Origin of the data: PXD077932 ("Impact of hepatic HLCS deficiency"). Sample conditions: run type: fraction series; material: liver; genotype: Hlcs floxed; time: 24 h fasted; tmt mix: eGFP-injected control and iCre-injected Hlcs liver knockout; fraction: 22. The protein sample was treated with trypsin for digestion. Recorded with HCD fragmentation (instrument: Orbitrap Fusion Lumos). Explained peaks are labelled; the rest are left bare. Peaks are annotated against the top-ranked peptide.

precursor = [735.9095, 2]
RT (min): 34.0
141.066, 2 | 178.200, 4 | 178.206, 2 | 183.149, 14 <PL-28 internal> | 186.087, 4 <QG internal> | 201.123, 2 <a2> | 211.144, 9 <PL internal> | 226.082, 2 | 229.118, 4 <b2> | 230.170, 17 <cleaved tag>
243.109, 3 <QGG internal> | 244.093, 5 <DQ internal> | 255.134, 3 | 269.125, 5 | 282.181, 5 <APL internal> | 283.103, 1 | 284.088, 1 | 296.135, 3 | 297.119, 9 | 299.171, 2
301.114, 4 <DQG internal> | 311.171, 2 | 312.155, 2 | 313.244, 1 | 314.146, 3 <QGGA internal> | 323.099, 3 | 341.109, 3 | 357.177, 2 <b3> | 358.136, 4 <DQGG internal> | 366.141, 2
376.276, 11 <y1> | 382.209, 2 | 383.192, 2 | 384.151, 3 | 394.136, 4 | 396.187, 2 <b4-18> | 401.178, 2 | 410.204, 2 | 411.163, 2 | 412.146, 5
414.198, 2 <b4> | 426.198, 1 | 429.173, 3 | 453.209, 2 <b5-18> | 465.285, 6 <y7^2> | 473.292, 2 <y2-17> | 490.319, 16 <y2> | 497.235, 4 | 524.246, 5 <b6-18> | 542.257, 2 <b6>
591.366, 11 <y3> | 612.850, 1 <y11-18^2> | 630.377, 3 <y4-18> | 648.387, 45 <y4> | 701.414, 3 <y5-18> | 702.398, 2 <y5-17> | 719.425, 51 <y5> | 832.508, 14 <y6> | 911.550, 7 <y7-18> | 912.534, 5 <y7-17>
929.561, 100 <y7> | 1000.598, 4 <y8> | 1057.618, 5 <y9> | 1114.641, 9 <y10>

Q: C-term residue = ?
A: K, that is, lysine.

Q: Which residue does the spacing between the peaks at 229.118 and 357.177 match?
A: The gap equals 128.059 and corresponds to glutamine (Q), which has a residue mass of 128.059.

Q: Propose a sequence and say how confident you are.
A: LDQGGAPLAGTNK(tmt)
Est. probability: 0.99
Could also be: n/a

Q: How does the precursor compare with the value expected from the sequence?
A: m/z calculated: 735.9093. Resulting error: +0.2 ppm.

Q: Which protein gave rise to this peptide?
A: Fructose-bisphosphate aldolase B (Aldob, Q91Y97), residues 109 to 121.

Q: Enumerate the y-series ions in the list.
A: y1, y2, y3, y4, y5, y6, y7, y8, y9 and y10.

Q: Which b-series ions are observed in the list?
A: b2, b3, b4 and b6.